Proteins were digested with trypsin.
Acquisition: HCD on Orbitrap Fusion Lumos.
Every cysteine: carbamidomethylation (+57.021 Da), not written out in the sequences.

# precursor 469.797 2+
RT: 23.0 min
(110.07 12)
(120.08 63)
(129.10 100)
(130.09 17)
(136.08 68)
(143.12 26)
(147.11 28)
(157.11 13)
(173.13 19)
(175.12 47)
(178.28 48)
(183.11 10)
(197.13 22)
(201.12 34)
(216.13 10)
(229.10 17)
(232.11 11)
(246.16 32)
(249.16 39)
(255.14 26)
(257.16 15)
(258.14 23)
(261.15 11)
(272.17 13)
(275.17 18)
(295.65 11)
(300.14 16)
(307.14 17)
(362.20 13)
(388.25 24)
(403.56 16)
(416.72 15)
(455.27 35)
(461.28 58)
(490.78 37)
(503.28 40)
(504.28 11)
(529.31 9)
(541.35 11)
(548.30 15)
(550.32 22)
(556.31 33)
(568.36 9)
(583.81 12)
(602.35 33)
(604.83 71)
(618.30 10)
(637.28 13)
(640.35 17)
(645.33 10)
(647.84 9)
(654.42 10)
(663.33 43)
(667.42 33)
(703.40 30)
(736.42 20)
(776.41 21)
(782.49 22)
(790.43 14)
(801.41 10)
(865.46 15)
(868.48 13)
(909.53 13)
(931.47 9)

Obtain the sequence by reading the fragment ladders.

The 2+ precursor at m/z 469.797 corresponds to a neutral mass of 937.579 Da.

y ladder (C-terminus first), start = water + proton (19.018):
y1 175.12: +156.10 = R
y2 272.17: +97.05 = P
y? 541.35: +269.18 = tentatively L/I + R, order unknown
y? 654.42: +113.07 = L/I
y? 782.49: +128.07 = Q
From the end of the y ladder to the whole peptide (MH+): 156.10 = R

b series from the N-terminal end, starting value H+ (1.007):
b? 455.27: +454.26 = a gap, not read here
b? 568.36: +113.09 = L/I
b? 667.42: +99.06 = V
Last b ion to MH+ minus water: 253.16 = tentatively P + R, order unknown

Across the two ladders, b 455.27 to the complement of y 541.35: 57.03 = G

Sequence matched: RQLGLVPR (theoretical mass 937.582 Da). These steps cannot tell L from I.

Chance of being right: 0.99
Annotation:
ion	m/z
y1	175.12
y2	272.17
y5	541.35
y6	654.42
y7	782.49
b4	455.27
b5	568.36
b6	667.42
y1-H2O	157.11
y2-NH3	255.14
precursor-NH3++	461.28